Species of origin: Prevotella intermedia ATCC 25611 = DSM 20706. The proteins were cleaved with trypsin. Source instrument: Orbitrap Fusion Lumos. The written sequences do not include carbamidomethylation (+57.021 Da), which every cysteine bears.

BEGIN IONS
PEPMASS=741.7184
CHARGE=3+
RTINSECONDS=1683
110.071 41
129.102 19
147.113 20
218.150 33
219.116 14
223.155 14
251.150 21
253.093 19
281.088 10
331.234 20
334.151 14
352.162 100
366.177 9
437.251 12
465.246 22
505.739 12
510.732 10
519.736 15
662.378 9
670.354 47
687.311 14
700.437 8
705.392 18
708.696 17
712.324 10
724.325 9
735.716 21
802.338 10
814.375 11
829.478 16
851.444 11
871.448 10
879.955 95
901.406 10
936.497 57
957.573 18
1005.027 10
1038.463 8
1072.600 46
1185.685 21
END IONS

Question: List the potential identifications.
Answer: VDHLGYESHIDKEQQLLAK - 0.99

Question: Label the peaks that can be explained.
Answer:
m/z 110.071: H immonium
m/z 129.102: y(1)-18
m/z 147.113: y(1)
m/z 218.150: y(2)
m/z 223.155: HL-28 internal
m/z 251.150: HL internal
m/z 253.093: DH internal
m/z 331.234: y(3)
m/z 334.151: b(3)-18
m/z 352.162: b(3)
m/z 366.177: DHL internal
m/z 437.251: a(4)
m/z 465.246: b(4)
m/z 510.732: b(9)-18(2+)
m/z 519.736: b(9)(2+)
m/z 670.354: y(17)(3+)
m/z 700.437: y(6)
m/z 705.392: y(12)(2+)
m/z 708.696: y(18)(3+)
m/z 735.716: precursor-18(3+)
m/z 814.375: b(7)
m/z 829.478: y(7)
m/z 851.444: y(14)(2+)
m/z 871.448: y(15)-17(2+)
m/z 879.955: y(15)(2+)
m/z 901.406: b(8)
m/z 936.497: y(16)(2+)
m/z 957.573: y(8)
m/z 1005.027: y(17)(2+)
m/z 1038.463: b(9)
m/z 1072.600: y(9)
m/z 1185.685: y(10)